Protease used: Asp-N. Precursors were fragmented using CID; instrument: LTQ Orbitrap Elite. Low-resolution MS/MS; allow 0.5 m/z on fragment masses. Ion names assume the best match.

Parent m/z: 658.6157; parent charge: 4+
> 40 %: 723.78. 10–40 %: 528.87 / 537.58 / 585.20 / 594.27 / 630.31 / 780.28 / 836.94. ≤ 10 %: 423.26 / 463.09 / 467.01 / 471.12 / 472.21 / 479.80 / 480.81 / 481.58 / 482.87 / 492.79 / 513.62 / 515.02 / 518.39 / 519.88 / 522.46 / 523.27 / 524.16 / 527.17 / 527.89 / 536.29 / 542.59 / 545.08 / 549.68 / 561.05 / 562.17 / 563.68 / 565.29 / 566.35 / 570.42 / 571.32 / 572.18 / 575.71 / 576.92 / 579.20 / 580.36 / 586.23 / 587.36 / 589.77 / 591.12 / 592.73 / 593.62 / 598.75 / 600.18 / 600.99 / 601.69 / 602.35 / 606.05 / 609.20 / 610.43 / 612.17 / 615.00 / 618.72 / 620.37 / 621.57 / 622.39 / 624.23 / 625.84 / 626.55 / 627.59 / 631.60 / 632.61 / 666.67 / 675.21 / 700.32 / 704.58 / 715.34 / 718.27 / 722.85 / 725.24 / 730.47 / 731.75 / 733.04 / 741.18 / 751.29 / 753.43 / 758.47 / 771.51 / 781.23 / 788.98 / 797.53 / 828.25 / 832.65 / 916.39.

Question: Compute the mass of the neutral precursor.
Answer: A neutral mass of 2630.434 Da follows from (m/z − 1.00728) × 4.

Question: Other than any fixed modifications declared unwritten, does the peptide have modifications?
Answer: Yes, it carries carbamidomethylation on C3.

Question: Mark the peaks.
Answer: b9^2 = 537.58, b10^2 = 594.27, b5-NH3 = 630.31, y12^2 = 675.21, y6 = 715.34, y13^2 = 723.78, y14^2 = 780.28, y15^2 = 836.94

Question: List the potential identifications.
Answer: DSC[Carbamidomethyl]RKANKLIPGIGHRIKSRNNP, 99%

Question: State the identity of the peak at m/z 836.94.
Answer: The peak at m/z 836.94 is the ion y15^2, which here means the last 15 residues (LIPGIGHRIKSRNNP), charge 2+.

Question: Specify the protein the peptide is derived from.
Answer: Probable ATP-citrate synthase subunit 1 (SPBC1703.07, Q9P7W3), residues 481 to 503.

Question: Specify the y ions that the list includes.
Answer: y6, y12, y13, y14 and y15.

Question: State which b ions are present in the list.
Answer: b9 and b10.